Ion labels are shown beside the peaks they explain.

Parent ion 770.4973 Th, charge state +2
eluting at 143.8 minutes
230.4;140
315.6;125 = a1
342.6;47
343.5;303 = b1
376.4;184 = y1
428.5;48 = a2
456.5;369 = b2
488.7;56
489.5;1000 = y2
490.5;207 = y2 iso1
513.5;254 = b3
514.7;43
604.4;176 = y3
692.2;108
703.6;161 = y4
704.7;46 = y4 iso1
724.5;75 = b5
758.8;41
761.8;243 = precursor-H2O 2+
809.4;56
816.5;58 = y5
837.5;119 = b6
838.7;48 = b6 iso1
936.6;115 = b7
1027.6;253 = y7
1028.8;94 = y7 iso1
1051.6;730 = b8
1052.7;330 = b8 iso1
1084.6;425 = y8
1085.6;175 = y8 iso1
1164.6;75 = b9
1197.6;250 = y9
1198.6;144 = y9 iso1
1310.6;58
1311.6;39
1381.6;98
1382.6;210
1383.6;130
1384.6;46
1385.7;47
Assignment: (tmt)-LLGPNIVDLK(tmt), confident
PTMs: a TMT 6/10/11-plex tag on the N-terminus and a TMT 6/10/11-plex tag on K10; Explained intensity: 84%; Bond coverage: 8 of 9; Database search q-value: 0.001; Source protein: Mesothelin (Msln, Q61468); Measured neutral mass: 1538.980 Da

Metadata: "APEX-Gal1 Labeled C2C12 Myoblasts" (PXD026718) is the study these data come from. The material is from Mus musculus. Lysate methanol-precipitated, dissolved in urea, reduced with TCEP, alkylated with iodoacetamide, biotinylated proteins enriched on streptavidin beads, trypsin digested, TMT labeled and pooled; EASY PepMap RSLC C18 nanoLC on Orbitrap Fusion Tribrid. Recorded for this sample: strain: C2C12; material: myoblast cells; treatment: APEX-galectin-1 proximity labeling; extract: streptavidin enrichment of biotinylated proteins. Digested with trypsin. The instrument in this experiment was Orbitrap Fusion; ions were fragmented by CID. Fragment m/z values are accurate only to about 0.5.